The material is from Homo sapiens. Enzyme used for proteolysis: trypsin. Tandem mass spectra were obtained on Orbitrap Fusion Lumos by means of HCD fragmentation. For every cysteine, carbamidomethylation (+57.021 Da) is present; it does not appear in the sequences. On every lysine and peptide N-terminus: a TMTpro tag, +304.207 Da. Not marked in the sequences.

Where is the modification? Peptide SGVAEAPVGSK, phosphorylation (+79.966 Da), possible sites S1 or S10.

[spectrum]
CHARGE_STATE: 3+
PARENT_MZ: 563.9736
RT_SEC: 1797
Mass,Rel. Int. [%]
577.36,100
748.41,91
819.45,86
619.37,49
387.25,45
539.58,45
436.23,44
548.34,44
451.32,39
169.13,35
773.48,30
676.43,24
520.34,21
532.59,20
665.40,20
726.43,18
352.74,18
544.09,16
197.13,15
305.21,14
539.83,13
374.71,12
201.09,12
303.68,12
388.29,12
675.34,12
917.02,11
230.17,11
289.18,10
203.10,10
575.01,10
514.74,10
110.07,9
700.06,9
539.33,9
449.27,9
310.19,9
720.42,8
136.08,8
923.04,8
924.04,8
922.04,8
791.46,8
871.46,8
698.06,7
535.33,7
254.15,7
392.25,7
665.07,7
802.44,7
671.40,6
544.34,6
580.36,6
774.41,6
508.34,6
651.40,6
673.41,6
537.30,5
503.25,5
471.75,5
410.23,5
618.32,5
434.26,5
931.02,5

Judged by b4 at 619.37, b5 at 748.41 and b6 at 819.45, the fit is to S10 and not to S1. The modification lies on S10, hence SGVAEAPVGS[Phospho]K.

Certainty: 99%
Assigned peaks: 451.32 is y1, 618.32 is y2, 675.34 is y3, 774.41 is y4, 871.46 is y5, 436.23 is y5²⁺, 471.75 is y6²⁺, 392.25 is b1, 449.27 is b2, 548.34 is b3, 619.37 is b4, 748.41 is b5, 819.45 is b6, 577.36 is y3-H3PO4, 289.18 is y3-H3PO4²⁺, 676.43 is y4-H3PO4, 773.48 is y5-H3PO4, 387.25 is y5-H3PO4²⁺, 520.34 is a3, 720.42 is a5, 791.46 is a6, 169.13 is internal-PV-CO, 197.13 is internal-PV, 201.09 is internal-AE, 254.15 is internal-PVG, 305.21 is whole tag